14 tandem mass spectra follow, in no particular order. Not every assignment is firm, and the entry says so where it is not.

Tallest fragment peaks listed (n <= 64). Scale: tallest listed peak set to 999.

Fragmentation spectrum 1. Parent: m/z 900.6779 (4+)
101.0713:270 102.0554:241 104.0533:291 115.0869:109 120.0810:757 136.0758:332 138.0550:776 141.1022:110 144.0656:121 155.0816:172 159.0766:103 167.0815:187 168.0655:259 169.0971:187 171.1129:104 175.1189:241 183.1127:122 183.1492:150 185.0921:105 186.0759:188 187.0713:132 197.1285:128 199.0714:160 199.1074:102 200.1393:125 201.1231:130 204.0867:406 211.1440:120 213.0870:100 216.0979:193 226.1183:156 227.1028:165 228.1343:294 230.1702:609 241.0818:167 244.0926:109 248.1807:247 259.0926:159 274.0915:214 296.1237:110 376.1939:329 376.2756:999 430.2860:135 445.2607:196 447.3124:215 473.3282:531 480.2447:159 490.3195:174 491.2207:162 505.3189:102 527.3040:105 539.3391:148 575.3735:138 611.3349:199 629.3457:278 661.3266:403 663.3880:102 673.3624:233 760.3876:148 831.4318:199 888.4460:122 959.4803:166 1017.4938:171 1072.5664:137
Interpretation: unassigned
Precursor neutral mass: 3598.682 Da

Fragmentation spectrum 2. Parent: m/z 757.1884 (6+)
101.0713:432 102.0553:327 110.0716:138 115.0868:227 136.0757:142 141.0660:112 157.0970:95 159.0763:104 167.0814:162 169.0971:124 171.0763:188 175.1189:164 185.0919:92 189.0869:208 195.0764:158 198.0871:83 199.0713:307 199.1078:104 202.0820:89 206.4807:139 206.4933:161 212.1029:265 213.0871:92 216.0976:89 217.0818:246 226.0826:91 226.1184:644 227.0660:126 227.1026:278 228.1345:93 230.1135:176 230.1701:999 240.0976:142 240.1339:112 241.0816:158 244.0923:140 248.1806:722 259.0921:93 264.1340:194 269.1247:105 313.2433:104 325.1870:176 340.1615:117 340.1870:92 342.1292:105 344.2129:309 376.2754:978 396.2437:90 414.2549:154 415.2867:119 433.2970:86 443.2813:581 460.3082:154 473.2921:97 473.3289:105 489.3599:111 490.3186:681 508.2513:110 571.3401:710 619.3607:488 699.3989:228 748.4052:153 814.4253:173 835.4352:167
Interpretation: no peptide assigned
Precursor neutral mass: 4537.087 Da

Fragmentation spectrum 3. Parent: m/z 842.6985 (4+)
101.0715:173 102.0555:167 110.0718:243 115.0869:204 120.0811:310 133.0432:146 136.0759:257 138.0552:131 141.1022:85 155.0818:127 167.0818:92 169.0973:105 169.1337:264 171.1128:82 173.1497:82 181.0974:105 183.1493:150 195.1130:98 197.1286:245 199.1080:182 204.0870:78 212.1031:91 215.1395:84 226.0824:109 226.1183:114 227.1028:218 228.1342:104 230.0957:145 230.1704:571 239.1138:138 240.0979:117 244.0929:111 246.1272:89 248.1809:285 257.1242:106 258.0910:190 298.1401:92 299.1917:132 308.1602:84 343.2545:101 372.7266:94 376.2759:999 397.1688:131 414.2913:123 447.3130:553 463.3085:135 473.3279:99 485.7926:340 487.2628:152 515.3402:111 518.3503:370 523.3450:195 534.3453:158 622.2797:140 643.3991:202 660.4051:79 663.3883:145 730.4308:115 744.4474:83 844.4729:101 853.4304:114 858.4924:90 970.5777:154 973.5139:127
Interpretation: no peptide assigned
Precursor neutral mass: 3366.765 Da

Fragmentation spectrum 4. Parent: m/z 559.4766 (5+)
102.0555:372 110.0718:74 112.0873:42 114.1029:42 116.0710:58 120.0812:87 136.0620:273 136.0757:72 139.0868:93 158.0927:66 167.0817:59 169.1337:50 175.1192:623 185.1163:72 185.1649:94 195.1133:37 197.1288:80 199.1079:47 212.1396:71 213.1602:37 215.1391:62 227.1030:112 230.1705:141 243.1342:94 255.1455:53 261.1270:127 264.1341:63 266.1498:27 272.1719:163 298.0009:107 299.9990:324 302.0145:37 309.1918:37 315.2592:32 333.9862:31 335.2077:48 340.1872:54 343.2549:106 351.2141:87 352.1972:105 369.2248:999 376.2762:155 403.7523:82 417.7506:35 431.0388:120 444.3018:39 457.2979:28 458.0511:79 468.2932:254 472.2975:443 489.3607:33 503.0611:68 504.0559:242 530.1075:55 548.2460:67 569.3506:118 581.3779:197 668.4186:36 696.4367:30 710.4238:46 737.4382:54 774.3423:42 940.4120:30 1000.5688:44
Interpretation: unknown
Precursor neutral mass: 2792.347 Da

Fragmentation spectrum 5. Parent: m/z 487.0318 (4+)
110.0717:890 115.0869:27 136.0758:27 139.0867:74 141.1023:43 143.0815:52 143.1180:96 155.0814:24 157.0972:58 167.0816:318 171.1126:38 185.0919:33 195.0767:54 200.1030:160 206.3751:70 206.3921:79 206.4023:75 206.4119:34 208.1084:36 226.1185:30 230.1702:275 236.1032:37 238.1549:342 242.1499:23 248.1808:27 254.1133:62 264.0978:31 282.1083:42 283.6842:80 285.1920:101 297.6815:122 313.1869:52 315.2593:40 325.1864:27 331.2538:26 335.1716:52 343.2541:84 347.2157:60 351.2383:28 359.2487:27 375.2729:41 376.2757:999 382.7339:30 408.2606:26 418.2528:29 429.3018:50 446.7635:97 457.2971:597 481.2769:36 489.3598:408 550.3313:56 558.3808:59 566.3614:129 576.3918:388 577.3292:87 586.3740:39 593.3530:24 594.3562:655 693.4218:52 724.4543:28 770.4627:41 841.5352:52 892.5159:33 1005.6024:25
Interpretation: no confident match
Precursor neutral mass: 1944.098 Da

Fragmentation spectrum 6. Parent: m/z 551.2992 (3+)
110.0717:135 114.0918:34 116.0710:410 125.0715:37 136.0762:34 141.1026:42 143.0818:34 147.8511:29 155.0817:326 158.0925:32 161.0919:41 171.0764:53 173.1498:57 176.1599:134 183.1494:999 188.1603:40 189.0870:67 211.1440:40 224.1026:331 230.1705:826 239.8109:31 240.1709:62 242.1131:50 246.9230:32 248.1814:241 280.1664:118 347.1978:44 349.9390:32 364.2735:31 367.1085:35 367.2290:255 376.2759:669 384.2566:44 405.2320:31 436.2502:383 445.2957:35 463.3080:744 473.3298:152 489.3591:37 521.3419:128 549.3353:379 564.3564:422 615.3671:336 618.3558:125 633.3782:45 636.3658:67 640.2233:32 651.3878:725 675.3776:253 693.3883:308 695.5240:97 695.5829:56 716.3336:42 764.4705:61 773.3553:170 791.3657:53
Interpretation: [+229.1629]-HS[+79.9663]ISGPISTSK[+229.1629] [95%]
Molecular formula: C63[13C]8H121N16[15N]2O24P
Protein match: Cytospin-A (SPECC1L, Q69YQ0)
Precursor neutral mass: 1650.876 Da
Order not shown by the fragments: S2-G5
Marked peaks:
110.0717	imm(H)
155.0817	int. GP
161.0919	int. ST-CO
171.0764	int. ST-H2O
183.1494	int. PI-CO
189.0870	int. ST
211.1440	int. PI
224.1026	int. SGP-H2O
230.1705	intact tag
242.1131	int. SGP
347.1978	b5-H3PO4++
367.2290	b1
376.2759	y1
436.2502	b2-H3PO4
445.2957	y2-H2O
463.3080	y2
549.3353	b3-H3PO4
564.3564	y3
633.3782	y4-H2O
636.3658	b4-H3PO4
651.3878	y4
693.3883	b5-H3PO4
716.3336	b4-H2O
764.4705	y5
773.3553	b5-H2O
791.3657	b5

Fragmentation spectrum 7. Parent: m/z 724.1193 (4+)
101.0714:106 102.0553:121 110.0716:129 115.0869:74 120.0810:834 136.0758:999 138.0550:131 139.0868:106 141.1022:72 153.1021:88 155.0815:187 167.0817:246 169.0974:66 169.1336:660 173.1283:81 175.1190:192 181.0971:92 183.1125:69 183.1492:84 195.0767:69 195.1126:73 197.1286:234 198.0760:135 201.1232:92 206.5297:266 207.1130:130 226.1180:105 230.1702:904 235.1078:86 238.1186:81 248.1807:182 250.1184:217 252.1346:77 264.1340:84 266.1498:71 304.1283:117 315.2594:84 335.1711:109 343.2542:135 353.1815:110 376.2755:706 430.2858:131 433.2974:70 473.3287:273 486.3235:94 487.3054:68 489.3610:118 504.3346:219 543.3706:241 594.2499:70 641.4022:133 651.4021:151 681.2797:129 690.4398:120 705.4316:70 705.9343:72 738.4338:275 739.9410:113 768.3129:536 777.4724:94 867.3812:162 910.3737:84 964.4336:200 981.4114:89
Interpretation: unassigned
Precursor neutral mass: 2892.448 Da

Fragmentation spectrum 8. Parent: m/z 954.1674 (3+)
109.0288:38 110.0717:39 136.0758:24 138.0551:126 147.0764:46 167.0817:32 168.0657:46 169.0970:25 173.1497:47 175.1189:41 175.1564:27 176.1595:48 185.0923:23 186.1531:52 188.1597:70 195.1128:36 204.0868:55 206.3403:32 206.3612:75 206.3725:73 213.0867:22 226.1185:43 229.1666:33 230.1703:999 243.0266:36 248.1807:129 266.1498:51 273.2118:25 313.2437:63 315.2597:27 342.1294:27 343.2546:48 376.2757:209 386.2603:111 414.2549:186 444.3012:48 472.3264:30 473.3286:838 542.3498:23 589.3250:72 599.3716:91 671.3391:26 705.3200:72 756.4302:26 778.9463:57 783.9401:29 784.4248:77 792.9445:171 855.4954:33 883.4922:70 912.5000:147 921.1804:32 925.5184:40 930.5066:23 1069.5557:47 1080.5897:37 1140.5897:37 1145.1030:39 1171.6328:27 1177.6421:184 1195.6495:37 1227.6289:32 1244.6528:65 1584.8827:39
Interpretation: not identified
Precursor neutral mass: 2859.480 Da

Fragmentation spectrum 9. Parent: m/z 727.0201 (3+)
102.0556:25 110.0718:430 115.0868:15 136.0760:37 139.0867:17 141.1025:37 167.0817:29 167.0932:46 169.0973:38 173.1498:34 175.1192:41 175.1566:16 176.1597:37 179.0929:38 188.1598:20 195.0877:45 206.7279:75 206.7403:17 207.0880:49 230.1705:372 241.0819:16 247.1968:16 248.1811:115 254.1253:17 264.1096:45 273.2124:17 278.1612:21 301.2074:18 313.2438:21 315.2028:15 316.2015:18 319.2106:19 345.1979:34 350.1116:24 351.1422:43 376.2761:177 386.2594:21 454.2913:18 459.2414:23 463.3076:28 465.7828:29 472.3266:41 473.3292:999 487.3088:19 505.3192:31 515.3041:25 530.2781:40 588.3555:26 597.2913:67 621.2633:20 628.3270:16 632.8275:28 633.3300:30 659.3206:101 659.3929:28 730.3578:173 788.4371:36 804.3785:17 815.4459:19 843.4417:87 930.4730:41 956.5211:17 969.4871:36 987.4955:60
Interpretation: no reliable match
Precursor neutral mass: 2178.038 Da

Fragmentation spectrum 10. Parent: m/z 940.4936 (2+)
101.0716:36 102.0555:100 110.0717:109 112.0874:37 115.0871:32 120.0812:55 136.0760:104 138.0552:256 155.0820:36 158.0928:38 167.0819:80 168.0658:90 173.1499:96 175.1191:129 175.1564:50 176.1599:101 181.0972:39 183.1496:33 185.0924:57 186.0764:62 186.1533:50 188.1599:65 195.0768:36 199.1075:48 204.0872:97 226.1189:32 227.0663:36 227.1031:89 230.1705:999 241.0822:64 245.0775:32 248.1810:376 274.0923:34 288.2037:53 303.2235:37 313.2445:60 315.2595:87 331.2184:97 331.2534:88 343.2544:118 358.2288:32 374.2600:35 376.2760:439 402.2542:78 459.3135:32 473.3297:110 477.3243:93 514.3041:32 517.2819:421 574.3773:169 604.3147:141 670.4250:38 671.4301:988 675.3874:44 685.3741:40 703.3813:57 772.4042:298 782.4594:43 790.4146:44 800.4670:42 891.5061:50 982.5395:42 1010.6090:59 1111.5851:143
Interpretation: [+229.1629]-TADSVS[+79.9663]PLEPPTK[+229.1629] [99%]
Molecular formula: C74[13C]8H137N16[15N]2O29P
Protein match: Synergin gamma (SYNRG, Q9UMZ2)
Precursor neutral mass: 1878.973 Da
Order not shown by the fragments: P7-L8
Marked peaks:
102.0555	imm(E)
181.0972	int. PT-H2O
199.1075	int. PT
227.1031	int. EP
230.1705	intact tag
303.2235	a1
331.2184	b1
374.2600	a2
376.2760	y1
402.2542	b2
459.3135	y2-H2O
477.3243	y2
517.2819	b3
574.3773	y3
604.3147	b4
671.4301	y4
675.3874	a5
685.3741	b5-H2O
703.3813	b5
772.4042	b6-H3PO4
782.4594	y5-H2O
800.4670	y5
891.5061	prec-H3PO4++
982.5395	b8-H3PO4
1010.6090	y7
1111.5851	b9-H3PO4

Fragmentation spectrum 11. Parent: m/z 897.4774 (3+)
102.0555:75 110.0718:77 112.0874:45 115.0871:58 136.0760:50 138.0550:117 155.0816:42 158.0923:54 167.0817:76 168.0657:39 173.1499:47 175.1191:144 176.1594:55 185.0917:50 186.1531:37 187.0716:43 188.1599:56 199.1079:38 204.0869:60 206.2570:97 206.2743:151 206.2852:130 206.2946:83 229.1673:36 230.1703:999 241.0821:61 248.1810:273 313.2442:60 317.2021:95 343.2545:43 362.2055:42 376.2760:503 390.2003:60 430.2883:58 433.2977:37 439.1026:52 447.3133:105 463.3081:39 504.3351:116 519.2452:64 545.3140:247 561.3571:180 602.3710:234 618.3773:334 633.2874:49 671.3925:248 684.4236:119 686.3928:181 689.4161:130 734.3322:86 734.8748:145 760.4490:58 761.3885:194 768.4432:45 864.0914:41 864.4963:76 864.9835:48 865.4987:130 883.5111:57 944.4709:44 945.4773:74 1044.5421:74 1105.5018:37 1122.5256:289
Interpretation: [+229.1629]-SLDSEPSVPSAAK[+229.1629]PPS[+79.9663]PEK[+229.1629] [95%]
Molecular formula: C107[13C]12H196N24[15N]3O40P
Protein match: Pogo transposable element with ZNF domain (POGZ, Q7Z3K3)
Precursor neutral mass: 2689.410 Da
Order not shown by the fragments: S4-E5, P6-S7, P9-S16, P17-E18
Marked peaks:
102.0555	imm(E)
230.1703	intact tag
317.2021	b1
376.2760	y1
430.2883	b2
545.3140	b3
602.3710	y3
671.3925	y4-H3PO4
684.4236	int. PSAAK[+229.1629]
761.3885	b5
768.4432	y5-H3PO4
865.4987	y6-H3PO4
945.4773	b7
1044.5421	b8

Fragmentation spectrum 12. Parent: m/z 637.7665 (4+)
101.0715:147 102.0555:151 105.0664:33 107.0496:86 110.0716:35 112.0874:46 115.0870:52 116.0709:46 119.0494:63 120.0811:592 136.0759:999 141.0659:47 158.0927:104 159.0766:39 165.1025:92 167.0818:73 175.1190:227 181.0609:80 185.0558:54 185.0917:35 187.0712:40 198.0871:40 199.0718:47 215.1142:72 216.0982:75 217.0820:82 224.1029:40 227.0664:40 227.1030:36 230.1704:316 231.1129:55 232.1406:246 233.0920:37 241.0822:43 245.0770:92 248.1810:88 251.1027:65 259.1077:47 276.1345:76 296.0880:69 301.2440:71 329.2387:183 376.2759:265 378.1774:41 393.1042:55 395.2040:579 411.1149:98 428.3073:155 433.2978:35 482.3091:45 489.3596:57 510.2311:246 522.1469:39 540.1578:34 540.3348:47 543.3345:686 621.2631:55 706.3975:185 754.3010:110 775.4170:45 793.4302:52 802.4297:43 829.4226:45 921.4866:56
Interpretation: unidentified
Precursor neutral mass: 2547.037 Da

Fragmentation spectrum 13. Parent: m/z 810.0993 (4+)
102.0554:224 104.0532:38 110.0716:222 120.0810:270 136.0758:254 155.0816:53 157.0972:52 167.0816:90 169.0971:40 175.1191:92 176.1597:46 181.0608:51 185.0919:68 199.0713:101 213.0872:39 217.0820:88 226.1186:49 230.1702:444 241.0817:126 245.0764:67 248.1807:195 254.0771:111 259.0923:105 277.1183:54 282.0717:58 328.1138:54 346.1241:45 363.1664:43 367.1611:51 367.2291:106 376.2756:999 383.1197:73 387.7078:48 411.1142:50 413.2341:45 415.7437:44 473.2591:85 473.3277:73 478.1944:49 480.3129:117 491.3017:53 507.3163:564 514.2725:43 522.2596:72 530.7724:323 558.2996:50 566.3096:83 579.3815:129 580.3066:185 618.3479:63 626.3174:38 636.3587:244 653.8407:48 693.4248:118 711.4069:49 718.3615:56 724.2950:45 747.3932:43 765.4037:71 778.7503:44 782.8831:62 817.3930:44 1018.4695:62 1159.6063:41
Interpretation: no peptide assigned
Precursor neutral mass: 3236.368 Da

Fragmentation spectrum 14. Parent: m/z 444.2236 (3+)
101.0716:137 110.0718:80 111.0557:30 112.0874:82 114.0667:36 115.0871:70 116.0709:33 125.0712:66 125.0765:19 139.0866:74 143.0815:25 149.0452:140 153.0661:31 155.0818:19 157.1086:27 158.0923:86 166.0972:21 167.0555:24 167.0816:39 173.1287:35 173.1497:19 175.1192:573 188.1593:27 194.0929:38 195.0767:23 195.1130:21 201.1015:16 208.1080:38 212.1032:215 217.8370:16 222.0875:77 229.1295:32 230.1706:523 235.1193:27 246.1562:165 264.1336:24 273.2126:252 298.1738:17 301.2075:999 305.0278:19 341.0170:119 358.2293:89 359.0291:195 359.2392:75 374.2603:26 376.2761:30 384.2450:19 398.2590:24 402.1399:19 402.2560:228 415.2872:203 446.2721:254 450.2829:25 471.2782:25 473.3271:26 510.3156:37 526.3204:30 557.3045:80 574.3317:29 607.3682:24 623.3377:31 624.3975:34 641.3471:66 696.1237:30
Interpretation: [+229.1629]-ATSS[+79.9663]TQSLAR [40%]; alternatively [+229.1629]-ATS[+79.9663]STQSLAR [30%]; alternatively [+229.1629]-ATSST[+79.9663]QSLAR [30%]
The fragments leave the site open.
Protein match: Nuclear mitotic apparatus protein 1 (NUMA1, Q14980)
Precursor neutral mass: 1329.649 Da
Marked peaks (best match):
101.0716	imm(Q)
112.0874	imm(R-NH3)
157.1086	y1-H2O
158.0923	y1-NH3
175.1192	y1
229.1295	y2-NH3
230.1706	intact tag
246.1562	y2
273.2126	a1
301.2075	b1
359.2392	y3
374.2603	a2
384.2450	b2-H2O
402.2560	b2
446.2721	y4
471.2782	b3-H2O
557.3045	y5-NH3
574.3317	y5

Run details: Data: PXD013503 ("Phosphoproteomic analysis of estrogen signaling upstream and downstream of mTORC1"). Taxonomy: Homo sapiens. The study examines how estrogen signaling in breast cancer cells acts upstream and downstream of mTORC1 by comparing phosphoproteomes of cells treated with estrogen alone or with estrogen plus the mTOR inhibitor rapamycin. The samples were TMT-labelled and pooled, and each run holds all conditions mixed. The data come from Q Exactive.